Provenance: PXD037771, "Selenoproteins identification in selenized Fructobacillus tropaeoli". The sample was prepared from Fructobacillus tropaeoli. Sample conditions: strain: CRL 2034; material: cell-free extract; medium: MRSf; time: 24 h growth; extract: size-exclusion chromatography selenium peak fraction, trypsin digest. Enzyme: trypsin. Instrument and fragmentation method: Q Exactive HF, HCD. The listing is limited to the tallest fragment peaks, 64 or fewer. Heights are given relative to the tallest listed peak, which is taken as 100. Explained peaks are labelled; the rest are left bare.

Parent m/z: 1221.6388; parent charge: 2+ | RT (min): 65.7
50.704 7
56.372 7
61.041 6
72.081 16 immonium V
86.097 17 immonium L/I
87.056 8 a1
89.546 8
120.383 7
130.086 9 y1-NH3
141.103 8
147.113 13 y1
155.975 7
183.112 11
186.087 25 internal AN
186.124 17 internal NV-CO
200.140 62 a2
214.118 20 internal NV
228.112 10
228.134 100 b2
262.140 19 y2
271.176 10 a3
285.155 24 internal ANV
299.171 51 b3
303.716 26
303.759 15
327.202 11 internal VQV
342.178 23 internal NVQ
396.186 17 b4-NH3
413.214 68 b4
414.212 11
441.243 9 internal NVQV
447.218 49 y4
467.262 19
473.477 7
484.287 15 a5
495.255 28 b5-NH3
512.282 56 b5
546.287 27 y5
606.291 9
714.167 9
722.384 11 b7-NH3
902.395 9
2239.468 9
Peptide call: NLANVQVMTTNGINVLDVVNADK [90%]
PTMs: none; Formula: C103H176N30O36S; Matched intensity: 79%; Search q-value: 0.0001; Protein's organism: Fructobacillus tropaeoli; Precursor neutral mass: 2441.263 Da; Residues whose order the peaks leave open: N1-L2, Q6-V18, N20-A21